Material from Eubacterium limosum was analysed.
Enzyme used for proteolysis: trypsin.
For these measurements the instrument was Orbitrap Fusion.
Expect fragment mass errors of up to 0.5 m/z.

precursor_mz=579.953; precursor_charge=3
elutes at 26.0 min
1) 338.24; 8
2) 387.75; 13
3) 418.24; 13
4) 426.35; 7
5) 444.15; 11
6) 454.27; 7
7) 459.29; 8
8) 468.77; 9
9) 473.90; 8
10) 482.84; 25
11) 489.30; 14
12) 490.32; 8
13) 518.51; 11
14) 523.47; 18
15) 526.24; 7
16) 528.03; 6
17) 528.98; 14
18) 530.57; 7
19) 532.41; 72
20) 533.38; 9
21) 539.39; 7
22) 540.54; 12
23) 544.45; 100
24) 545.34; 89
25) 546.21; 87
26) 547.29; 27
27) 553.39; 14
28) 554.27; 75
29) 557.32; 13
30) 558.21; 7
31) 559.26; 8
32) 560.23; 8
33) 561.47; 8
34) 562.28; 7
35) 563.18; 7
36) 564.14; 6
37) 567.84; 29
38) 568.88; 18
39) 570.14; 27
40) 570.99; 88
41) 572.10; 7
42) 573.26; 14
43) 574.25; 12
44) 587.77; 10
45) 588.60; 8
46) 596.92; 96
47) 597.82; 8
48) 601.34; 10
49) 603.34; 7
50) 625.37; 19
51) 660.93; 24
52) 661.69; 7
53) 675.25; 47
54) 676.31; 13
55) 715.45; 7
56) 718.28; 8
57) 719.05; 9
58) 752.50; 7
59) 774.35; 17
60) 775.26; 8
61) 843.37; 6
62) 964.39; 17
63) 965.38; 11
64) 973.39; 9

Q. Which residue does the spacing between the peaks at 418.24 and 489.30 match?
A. Observed 71.06, residue mass 71.04, matched to alanine (A).

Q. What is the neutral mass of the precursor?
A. Evaluating 3 × (m/z − 1.00728) gives 1736.837 Da.

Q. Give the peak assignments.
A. y3 = 418.24, y4 = 489.30, y6 = 675.25, y6++ = 338.24, y7 = 774.35, y7++ = 387.75, y8++ = 444.15, y10++ = 544.45, b8++ = 426.35, b9 = 964.39, b9++ = 482.84, b10++ = 532.41, b11++ = 596.92, b12++ = 625.37, b13++ = 660.93, b10-H2O++ = 523.47, y11++ or b11-H2O++ = 587.77, y6 iso1 = 676.31, y7 iso1 = 775.26, b9 iso1 = 965.38

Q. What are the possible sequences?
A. SEHPLSEAIVEGANER - 99%

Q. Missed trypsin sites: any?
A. No, none.

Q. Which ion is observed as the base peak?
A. The peak at m/z 544.45 is the ion y10++, which here means the last 10 residues (EAIVEGANER), charge 2+.